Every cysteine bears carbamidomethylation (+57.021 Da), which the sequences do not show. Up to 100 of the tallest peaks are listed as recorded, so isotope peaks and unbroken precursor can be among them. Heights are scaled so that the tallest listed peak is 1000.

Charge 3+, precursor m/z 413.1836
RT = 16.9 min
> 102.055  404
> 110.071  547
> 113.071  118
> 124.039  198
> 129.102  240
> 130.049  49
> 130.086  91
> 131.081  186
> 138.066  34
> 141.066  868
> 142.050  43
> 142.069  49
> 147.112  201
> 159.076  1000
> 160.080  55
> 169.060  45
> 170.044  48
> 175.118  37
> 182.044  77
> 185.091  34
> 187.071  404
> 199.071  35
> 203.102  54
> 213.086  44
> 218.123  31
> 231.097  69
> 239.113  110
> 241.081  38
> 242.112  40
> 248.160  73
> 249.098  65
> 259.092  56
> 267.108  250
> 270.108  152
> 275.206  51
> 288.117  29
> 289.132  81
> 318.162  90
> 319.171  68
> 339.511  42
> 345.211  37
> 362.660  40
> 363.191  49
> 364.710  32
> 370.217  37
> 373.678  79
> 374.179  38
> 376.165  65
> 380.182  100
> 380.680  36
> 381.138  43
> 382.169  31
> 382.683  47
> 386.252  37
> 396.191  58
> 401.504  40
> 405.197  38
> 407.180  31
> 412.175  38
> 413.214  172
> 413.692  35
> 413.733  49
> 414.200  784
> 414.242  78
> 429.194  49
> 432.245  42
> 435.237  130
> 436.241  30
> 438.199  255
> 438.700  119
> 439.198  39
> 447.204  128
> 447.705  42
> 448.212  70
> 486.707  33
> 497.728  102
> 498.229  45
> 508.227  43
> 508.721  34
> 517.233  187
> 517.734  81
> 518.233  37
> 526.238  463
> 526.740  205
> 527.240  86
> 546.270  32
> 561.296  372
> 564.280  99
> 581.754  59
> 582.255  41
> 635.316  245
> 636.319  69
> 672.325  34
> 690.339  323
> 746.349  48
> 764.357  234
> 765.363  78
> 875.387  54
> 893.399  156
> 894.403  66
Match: GEGTEEAECKK (0.99)
Modifications: only the fixed ones
Error: -0.2 ppm
Cleavages seen: 9 of 10
Source protein: A-kinase anchor protein 12 (AKAP12, Q02952)
Position in protein: 1306-1316
Protein's organism: Homo sapiens
Neutral mass: 1236.529 Da
Order not shown by the fragments: G1-E2
Fragment ions: imm. E 102.055 | y1-H2O 129.102 | y1-NH3 130.086 | y1 147.112 | a2 159.076 | a2 isotope 160.080 | b2-H2O 169.060 | b2 187.071 | internal-TE-CO 203.102 | internal-TE-H2O 213.086 | y3++ 218.123 | internal-TE 231.097 | internal-EE-H2O 241.081 | internal-EE 259.092 | internal-EGT-H2O 270.108 | y2 275.206 | internal-EGT 288.117 | internal-CK 289.132 | y5++ 318.162 | y6-H2O++ 373.678 | y6-H2O++ isotope 374.179 | y6++ 382.683 | prec-H2O+++ 407.180 | y3 435.237 | y3 isotope 436.241 | y7-H2O++ 438.199 | y7-H2O++ isotope 438.700 | y7-H2O++ 2nd isotope 439.198 | y7++ 447.204 | y7++ isotope 447.705 | y8++ 497.728 | y8++ isotope 498.229 | y9-H2O++ 517.233 | y9-H2O++ isotope 517.734 | y9-H2O++ 2nd isotope 518.233 | y9++ 526.238 | y9++ isotope 526.740 | y9++ 2nd isotope 527.240 | y4-H2O 546.270 | y4 564.280 | y10-H2O++ 581.754 | y10-H2O++ isotope 582.255 | y5 635.316 | y5 isotope 636.319 | y6-H2O 746.349 | y6 764.357 | y6 isotope 765.363 | y7-H2O 875.387 | y7 893.399 | y7 isotope 894.403

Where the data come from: Organism of origin: Homo sapiens. Sample conditions: material: primary fallopian tube epithelial cells. The digest was prepared with trypsin. Frag. method: HCD.